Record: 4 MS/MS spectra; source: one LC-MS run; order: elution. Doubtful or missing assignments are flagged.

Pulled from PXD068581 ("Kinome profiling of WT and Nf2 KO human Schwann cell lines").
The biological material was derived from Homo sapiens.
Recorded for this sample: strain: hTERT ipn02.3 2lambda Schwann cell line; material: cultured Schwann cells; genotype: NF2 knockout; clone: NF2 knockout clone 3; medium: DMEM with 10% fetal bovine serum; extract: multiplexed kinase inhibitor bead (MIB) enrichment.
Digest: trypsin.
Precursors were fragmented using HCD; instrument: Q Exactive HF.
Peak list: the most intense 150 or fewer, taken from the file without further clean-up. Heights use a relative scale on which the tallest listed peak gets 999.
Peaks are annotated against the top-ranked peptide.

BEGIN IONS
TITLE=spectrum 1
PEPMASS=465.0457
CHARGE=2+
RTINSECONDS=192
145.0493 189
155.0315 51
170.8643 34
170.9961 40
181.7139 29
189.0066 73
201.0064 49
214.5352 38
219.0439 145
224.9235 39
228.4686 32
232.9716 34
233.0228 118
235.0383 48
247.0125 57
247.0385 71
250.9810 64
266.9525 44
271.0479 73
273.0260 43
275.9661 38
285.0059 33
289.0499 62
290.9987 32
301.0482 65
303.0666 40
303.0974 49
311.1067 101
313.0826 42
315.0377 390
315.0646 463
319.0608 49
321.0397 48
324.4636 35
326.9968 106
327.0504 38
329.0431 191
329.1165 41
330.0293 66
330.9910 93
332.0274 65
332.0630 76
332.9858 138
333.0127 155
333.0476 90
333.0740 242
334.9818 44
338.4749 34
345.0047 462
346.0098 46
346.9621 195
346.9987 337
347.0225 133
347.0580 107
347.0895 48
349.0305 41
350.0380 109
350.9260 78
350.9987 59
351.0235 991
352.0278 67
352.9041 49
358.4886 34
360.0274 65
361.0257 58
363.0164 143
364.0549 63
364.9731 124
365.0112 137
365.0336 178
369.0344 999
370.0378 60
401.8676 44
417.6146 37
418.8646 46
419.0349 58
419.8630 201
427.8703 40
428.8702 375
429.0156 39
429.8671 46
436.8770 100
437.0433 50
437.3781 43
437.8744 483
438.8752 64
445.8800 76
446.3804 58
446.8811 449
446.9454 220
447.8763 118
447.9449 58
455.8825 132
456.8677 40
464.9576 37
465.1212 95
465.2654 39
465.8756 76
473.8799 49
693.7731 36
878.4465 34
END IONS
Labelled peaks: no ion series assigned
Best candidate: no confident match
Precursor neutral mass: 928.077 Da

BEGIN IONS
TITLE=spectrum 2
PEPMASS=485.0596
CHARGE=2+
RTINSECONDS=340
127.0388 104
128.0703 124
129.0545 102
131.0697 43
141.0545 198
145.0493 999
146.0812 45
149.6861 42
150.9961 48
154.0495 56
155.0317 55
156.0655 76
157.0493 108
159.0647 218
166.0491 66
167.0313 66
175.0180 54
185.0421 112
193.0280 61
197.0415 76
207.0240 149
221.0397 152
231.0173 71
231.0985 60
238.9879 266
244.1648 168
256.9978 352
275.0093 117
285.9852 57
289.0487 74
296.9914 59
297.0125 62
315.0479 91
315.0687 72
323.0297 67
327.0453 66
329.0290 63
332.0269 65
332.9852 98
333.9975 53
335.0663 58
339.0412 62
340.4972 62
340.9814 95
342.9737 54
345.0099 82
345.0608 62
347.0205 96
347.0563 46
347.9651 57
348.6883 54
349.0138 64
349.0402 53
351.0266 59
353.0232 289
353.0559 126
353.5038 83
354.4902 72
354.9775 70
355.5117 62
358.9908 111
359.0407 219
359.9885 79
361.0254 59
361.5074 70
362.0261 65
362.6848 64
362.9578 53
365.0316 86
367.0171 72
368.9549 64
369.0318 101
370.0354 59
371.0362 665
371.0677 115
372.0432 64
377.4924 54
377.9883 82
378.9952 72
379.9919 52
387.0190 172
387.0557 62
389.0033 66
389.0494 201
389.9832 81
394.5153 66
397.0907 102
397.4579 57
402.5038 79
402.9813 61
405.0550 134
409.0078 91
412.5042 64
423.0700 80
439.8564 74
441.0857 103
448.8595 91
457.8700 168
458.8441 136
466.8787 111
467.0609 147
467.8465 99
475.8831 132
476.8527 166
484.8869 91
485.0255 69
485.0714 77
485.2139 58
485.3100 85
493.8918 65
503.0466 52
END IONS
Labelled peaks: no ion series assigned
Best candidate: unidentified
Precursor neutral mass: 968.105 Da

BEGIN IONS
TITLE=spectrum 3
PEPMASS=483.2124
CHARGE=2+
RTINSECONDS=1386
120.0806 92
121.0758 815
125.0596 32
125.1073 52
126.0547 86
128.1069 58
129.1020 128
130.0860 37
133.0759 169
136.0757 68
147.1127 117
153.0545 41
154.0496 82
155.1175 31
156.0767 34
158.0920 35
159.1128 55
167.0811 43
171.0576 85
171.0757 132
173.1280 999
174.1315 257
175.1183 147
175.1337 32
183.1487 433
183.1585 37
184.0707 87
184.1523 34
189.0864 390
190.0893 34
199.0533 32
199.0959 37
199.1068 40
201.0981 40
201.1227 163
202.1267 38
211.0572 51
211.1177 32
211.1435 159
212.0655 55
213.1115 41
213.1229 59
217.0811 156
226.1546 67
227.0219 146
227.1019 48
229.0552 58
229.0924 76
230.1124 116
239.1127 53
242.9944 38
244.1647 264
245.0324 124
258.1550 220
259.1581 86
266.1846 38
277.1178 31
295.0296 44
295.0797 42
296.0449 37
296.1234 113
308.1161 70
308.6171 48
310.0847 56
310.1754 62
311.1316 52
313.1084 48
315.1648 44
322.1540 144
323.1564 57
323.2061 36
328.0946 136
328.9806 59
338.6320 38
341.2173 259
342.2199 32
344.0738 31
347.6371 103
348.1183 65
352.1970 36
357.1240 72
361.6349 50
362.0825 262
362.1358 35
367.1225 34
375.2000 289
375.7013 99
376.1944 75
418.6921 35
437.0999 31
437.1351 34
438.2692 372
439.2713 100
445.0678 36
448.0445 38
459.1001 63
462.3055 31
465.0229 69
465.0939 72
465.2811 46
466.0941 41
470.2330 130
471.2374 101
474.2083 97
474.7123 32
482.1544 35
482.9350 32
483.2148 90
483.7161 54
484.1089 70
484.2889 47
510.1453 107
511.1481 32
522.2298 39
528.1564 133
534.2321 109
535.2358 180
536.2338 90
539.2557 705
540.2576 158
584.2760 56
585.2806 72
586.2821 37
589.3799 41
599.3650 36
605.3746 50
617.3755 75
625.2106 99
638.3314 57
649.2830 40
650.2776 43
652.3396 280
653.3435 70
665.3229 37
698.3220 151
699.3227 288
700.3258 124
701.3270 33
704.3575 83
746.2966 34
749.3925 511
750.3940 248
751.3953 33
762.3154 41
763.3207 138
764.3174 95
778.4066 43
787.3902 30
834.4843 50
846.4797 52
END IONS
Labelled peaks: no ion series assigned
Best candidate: no confident match
Precursor neutral mass: 964.410 Da

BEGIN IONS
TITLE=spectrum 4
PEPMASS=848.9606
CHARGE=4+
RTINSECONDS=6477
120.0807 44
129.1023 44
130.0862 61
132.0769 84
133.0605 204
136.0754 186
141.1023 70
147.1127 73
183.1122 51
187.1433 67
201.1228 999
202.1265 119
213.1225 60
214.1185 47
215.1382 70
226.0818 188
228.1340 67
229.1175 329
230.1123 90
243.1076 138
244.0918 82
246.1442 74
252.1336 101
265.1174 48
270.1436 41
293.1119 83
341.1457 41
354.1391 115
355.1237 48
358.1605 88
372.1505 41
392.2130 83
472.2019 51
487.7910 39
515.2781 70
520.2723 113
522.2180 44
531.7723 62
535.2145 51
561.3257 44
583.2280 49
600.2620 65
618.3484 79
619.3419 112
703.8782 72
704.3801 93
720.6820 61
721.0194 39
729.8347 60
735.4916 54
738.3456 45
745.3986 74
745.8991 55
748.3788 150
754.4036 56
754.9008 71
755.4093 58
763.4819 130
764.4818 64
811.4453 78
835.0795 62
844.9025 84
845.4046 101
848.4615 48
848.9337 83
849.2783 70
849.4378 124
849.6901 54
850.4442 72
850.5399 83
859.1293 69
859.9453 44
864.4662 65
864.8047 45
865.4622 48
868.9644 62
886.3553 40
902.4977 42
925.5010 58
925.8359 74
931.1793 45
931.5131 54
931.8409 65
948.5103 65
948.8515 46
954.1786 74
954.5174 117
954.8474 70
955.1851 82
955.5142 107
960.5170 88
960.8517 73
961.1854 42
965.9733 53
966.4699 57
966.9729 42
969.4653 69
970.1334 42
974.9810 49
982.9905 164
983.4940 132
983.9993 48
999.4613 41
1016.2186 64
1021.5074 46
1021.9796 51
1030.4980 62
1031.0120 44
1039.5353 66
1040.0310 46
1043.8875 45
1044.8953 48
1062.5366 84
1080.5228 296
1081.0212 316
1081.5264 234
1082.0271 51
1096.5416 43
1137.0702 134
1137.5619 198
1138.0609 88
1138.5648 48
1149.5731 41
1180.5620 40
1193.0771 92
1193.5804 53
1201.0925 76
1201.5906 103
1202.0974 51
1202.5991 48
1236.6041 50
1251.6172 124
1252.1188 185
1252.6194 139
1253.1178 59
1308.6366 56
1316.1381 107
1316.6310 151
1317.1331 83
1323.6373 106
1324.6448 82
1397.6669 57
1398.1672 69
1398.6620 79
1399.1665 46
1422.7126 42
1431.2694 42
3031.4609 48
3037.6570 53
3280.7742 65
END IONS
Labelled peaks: no ion series assigned
Best candidate: none found
Precursor neutral mass: 3391.813 Da